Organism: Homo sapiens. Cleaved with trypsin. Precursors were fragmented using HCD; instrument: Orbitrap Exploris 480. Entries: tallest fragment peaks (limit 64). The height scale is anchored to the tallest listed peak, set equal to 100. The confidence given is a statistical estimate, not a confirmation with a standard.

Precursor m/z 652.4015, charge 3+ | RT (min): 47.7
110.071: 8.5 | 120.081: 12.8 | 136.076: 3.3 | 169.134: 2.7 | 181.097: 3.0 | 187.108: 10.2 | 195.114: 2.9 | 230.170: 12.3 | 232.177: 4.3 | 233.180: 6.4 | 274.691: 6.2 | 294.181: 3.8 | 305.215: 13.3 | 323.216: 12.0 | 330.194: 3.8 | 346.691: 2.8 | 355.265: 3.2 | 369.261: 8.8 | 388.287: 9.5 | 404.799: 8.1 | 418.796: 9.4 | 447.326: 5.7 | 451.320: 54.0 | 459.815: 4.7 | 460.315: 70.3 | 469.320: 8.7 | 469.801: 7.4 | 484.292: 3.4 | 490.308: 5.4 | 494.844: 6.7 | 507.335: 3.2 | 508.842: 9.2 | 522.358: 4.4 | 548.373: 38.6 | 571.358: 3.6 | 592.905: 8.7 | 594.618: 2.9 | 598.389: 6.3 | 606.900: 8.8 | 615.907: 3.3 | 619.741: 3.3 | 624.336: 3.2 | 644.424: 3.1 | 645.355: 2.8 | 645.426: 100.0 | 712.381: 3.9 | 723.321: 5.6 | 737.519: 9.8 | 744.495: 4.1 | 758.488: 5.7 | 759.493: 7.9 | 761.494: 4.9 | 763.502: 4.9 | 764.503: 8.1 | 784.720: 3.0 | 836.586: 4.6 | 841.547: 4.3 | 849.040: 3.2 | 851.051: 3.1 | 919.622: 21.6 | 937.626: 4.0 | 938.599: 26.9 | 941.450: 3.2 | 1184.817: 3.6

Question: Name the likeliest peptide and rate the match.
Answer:
  [TMTpro]-K[TMTpro]VT[Phospho]PPVPPK[TMTpro], confident

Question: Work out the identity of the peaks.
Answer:
- 645.426: y3
- 460.315: b3-H3PO4²⁺
- 451.320: y1
- 548.373: y2
- 938.599: y6
- 919.622: b3-H3PO4
- 305.215: intact tag
- 323.216: y3²⁺
- 737.519: b1
- 418.796: b2²⁺
- 508.842: b4-H3PO4²⁺
- 369.261: b1²⁺
- 606.900: b6-H3PO4²⁺
- 469.801: y6²⁺
- 274.691: y2²⁺
- 836.586: b2
- 841.547: y5
- 744.495: y4
- 294.181: internal PPV
- 619.741: precursor-H3PO4³⁺
- 195.114: internal PP

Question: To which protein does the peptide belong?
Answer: E3 ubiquitin-protein ligase UBR3 (UBR3, Q6ZT12), residues 1159 to 1167.